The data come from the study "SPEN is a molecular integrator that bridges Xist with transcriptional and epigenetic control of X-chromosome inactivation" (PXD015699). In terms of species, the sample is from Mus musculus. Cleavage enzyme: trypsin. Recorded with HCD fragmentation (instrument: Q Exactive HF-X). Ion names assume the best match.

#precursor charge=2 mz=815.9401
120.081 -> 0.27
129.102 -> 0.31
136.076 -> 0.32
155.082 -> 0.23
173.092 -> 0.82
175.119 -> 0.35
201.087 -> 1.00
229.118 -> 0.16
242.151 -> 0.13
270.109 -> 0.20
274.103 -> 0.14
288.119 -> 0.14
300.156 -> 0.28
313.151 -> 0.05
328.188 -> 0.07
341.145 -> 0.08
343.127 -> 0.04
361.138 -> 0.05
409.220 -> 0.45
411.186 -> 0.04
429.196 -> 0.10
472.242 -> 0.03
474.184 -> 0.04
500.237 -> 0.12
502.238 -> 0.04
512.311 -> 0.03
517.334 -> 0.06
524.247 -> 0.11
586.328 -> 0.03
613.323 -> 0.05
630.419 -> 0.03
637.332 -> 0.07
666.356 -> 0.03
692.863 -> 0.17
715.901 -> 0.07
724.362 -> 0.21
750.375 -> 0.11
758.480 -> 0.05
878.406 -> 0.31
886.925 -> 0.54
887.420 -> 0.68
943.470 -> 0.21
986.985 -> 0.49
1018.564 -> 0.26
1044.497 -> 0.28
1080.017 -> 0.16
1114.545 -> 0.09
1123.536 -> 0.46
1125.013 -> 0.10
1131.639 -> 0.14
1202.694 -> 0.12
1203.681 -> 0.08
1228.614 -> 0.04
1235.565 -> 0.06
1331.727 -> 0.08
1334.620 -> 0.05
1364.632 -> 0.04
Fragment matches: 129.102 [y1-H2O], 173.092 [a2], 201.087 [b2], 300.156 [b3], 411.186 [b4-H2O], 429.196 [b4], 472.242 [a5], 500.237 [b5], 502.238 [int IMEQ], 517.334 [y4], 613.323 [b6], 630.419 [y5], 715.901 [y12^2], 758.480 [y6], 1018.564 [y8], 1114.545 [b10], 1131.639 [y9], 1202.694 [y10], 1331.727 [y11]
Top hit: AEVEAIMEQLKELK, probability 99%
PTMs: none
Calculated mass: 1629.8648 Da
Intensity explained: 35%
Bond coverage: 8 of 13